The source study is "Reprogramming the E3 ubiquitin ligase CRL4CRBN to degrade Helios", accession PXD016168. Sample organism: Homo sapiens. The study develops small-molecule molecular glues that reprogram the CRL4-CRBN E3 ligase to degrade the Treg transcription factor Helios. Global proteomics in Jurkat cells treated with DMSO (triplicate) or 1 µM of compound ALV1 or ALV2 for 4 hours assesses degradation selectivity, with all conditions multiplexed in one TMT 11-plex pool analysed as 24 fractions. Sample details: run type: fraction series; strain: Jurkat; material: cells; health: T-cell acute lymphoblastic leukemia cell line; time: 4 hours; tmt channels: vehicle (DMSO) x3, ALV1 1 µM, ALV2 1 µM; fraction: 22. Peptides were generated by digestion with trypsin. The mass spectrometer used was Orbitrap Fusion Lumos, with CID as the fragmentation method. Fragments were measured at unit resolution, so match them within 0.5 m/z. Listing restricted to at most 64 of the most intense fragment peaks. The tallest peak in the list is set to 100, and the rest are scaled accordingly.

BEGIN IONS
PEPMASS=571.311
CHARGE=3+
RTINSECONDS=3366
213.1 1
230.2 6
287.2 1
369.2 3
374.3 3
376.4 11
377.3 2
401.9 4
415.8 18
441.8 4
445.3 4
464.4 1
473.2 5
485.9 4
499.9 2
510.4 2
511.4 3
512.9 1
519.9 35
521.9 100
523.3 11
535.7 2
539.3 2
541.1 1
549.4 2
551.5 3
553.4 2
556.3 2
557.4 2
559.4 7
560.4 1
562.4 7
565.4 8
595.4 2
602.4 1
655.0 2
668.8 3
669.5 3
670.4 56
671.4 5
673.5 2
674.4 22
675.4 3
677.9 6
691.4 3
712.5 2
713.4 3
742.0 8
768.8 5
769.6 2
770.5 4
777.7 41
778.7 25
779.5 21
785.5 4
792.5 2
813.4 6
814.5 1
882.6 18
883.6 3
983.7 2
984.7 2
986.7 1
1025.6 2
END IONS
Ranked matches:
1) [TMT6plex]-GSANDRPDFFK[TMT6plex]: 0.99
Share of listed intensity explained: 62% | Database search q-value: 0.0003 | Protein's organism: Homo sapiens | Observed mass: 1710.911 Da | Stretches of unproven order: none
Marked peaks: 521.9 b8++, 670.4 y3, 519.9 y6++, 674.4 b5, 415.8 b6++, 882.6 y5, 376.4 y1, 523.3 y2, 559.4 b4, 813.4 b6-NH3, 671.4 y3 iso1, 441.8 y5++, 785.5 y4, 445.3 b3, 668.8 b10++, 675.4 b5 iso1, 374.3 b2, 883.6 y5 iso1, 713.4 y10++, 595.4 b9++, 377.3 y1 iso1, 814.5 b6-NH3 iso1, 560.4 b4 iso1